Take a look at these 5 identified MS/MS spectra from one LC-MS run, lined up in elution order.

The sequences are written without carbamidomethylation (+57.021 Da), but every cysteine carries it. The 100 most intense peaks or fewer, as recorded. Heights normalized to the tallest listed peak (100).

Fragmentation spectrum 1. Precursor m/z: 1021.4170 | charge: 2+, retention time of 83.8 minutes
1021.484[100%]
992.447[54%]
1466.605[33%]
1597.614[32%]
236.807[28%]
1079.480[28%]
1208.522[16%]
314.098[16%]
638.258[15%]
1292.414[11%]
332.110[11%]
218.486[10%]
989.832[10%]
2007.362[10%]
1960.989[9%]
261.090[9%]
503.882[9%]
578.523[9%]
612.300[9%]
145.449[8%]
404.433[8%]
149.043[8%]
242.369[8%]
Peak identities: y5 = 638.258 | y9 = 992.447 | y10 +S = 1079.480 | y11 +E = 1208.522 | y13 +EE = 1466.605 | b3 +EDS = 332.110 | b3-H2O = 314.098 | int(ME) = 261.090
Shortlist: {"EDSIMEEESPSAVSECSR": 0.90}
Mods: only the fixed ones
Chemical formula: C79H128N22O37S2
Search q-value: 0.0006

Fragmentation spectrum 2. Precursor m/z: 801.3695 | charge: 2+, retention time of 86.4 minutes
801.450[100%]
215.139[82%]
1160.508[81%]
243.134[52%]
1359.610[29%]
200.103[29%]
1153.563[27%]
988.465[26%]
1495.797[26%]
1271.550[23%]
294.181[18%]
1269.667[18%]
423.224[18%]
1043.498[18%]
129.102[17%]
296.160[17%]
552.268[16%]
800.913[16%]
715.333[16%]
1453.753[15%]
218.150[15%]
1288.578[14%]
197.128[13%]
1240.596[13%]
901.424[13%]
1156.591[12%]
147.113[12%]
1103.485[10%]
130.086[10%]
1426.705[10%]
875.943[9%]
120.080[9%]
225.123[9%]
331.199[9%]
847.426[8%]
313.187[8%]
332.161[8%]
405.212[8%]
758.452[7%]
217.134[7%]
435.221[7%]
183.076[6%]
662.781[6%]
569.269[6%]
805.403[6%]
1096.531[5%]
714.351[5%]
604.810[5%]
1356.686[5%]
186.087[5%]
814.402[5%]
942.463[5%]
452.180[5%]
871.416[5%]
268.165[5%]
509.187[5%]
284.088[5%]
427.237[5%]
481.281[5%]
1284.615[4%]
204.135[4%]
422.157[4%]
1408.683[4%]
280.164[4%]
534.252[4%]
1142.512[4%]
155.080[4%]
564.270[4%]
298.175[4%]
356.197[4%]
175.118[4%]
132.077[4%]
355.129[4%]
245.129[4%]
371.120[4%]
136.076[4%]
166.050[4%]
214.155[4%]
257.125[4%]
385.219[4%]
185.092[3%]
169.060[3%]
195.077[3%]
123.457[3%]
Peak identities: y1 +K = 147.113 | y2 +F = 294.181 | y3 +E = 423.224 | y4 +E = 552.268 | y5 +Y = 715.333 | y7 +VS = 901.424 | y8 +S = 988.465 | y9 +D = 1103.485 | y10 +G = 1160.508 | y11 +Q = 1288.578 | y12 +A = 1359.610 | b2 +EI = 243.134 | y1-H2O = 129.102 | y1-NH3 = 130.086 | y3-H2O = 405.212 | y4-H2O = 534.252 | y10-H2O = 1142.512 | y11-NH3 = 1271.550 | b2-H2O = 225.123 | b3-H2O = 296.160 | a2 = 215.139 | int(QG) = 186.087 | int(AQ) = 200.103 | int(AQG) = 257.125 | int(IAQ) = 313.187 | int(YEE) = 422.157 | int(SYEE) = 509.187 | imm F = 120.080 | imm Y = 136.076
Shortlist: {"EIAQGDSVSYEEFK": 0.98}
Mods: none
Chemical formula: C70H104N16O27
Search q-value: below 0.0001
Species: Rattus norvegicus
Another precursor seems to contribute: FPSLLTHNENMVAK (2+, m/z 800.91): y2 = 218.150 | b2 = 245.129 | b3 = 332.161 | y9 = 1043.498 | b10 = 1153.563 | y11 = 1269.667 | y13 = 1453.753

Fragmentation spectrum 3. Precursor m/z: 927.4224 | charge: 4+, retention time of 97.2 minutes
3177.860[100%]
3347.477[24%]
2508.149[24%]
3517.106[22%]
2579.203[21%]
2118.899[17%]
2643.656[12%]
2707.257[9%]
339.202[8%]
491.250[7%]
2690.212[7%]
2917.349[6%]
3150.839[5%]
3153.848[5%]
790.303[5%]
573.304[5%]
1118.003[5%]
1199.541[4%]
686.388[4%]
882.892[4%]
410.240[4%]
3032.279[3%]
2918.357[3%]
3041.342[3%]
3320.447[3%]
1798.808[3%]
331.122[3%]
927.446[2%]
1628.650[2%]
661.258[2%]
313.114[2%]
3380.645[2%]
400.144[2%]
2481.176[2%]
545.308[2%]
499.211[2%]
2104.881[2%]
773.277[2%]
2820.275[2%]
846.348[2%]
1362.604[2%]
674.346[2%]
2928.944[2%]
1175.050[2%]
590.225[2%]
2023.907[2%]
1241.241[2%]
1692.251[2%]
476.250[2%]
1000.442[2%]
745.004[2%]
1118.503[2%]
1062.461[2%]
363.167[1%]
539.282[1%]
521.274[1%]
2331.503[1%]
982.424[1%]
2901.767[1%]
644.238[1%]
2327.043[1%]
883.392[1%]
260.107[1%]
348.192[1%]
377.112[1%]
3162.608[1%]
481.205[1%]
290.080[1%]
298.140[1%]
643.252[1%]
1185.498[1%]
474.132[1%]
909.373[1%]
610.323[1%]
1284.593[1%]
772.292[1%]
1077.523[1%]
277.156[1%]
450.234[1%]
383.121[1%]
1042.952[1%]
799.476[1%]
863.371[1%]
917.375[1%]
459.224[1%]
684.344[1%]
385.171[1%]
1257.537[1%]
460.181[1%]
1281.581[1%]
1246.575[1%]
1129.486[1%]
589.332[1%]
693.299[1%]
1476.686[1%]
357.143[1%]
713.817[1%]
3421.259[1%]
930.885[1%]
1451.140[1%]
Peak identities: y3 +CRR = 491.250 | y6 +PCD = 863.371 | y11^2+ = 713.817 | y18 = 2118.899 | y21 +YII = 2508.149 | y22 +A = 2579.203 | y23 +Q = 2707.257 | y24 +I = 2820.275 | y25 +P = 2917.349 | b3 +NSE = 331.122 | b5 +CV = 590.225 | b6 +A = 661.258 | b7 +E = 790.303 | b9 +PI = 1000.442 | b11 +QA = 1199.541 | b12 +Y = 1362.604 | y6-NH3 = 846.348 | y7-NH3 = 917.375 | y15-NH3^2+ = 930.885 | y20-H2O = 2327.043 | y22-NH3^2+ = 1281.581 | y23-NH3 = 2690.212 | b3-H2O = 313.114 | b4-NH3 = 474.132 | b6-H2O = 643.252 | b6-NH3 = 644.238 | b7-H2O = 772.292 | b7-NH3 = 773.277 | b9-H2O = 982.424 | int(AEP) = 298.140 | int(PIQ) = 339.202 | int(AYI) = 348.192 | int(PSGD) = 357.143 | int(QAY) = 363.167 | int(SEC) = 377.112 | int(PIQA) = 410.240 | int(IQAY) = 476.250 | int(PIQAY) = 573.304 | int(PIQAYI) = 686.388 | y25 iso1 = 2918.357
Shortlist: {"NSECVAEPIQAYIIPSGDAHQSEYIAPCDCRR": 0.90}
Mods: only the fixed ones
Chemical formula: C155H240N46O54S3
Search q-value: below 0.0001
Species: Rattus norvegicus

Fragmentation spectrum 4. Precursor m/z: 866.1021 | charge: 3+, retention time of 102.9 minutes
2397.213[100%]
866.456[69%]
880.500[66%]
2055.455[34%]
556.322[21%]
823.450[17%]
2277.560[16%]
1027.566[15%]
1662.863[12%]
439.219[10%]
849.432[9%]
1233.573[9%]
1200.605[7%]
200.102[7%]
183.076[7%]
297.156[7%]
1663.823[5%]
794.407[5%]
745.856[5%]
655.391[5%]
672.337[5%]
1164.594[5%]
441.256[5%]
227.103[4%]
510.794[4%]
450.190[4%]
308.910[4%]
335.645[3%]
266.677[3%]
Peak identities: y6 = 556.322 | y7 +V = 655.391 | y9 +PQ = 880.500 | y10 +F = 1027.566 | y17 = 1662.863 | y23 = 2397.213 | b2 +AQ = 200.102 | b3 +P = 297.156 | b2-NH3 = 183.076 | int(PE) = 227.103
Shortlist: {"AQPPEYTFPSVSGAHFPQVPGGAVR": 0.90}
Mods: none
Chemical formula: C119H174N32O34
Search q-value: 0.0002
Species: Rattus norvegicus

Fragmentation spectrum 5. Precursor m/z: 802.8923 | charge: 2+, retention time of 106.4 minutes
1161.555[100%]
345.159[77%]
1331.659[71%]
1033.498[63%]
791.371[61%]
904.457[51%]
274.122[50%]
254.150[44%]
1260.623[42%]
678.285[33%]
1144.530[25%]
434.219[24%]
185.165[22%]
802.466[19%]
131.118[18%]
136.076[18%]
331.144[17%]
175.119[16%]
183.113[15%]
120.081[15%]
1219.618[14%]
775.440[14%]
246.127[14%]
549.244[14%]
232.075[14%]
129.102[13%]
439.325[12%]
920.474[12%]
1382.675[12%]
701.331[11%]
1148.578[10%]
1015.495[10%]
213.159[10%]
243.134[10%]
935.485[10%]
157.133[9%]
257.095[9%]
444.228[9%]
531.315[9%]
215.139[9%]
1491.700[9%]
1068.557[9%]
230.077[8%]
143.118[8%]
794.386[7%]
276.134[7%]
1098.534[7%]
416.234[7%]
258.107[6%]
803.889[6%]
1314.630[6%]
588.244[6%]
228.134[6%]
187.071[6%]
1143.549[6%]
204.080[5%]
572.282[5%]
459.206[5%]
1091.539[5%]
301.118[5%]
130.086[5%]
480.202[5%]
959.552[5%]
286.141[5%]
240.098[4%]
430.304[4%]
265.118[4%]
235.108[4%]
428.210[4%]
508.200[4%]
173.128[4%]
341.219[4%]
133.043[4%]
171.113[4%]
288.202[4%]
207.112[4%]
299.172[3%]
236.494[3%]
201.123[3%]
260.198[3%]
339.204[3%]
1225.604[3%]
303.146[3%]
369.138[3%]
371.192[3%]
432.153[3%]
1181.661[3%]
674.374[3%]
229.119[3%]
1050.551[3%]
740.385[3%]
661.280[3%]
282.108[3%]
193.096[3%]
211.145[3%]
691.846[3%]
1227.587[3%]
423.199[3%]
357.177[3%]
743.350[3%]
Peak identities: y1 +R = 175.119 | y3 +CV = 434.219 | y4 +D = 549.244 | y5 +E = 678.285 | y6 +I = 791.371 | y7 +I = 904.457 | y8 +E = 1033.498 | y9 +Q = 1161.555 | y10 +V = 1260.623 | y11 +A = 1331.659 | y12 +C = 1491.700 | b2 +IC = 274.122 | b3 +A = 345.159 | b4 +V = 444.228 | b5 +Q = 572.282 | b6 +E = 701.331 | y8-H2O = 1015.495 | y9-H2O = 1143.549 | y9-NH3 = 1144.530 | y11-NH3 = 1314.630 | a2 = 246.127 | a4 = 416.234 | precursor-NH3^2+ = 794.386 | int(AV-CO) = 143.118 | int(AV) = 171.113 | int(CA-CO) = 204.080 | int(EI-CO) = 215.139 | int(VQ) = 228.134 | int(CA) = 232.075 | int(QE-H2O) = 240.098 | int(EI) = 243.134 | int(QE) = 258.107 | int(AVQ) = 299.172 | int(CAV) = 331.144 | int(VQE) = 357.177 | int(QEI) = 371.192 | imm C(cam) = 133.043
Shortlist: {"ICAVQEIIEDCVR": 0.99}
Mods: only the fixed ones
Chemical formula: C66H113N19O23S2
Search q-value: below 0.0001
Species: Rattus norvegicus

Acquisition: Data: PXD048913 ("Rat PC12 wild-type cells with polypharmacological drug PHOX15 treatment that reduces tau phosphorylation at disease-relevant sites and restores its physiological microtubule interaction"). Species of origin: Rattus norvegicus. The digestion used trypsin. The mass spectrometer used for acquisition was Q Exactive.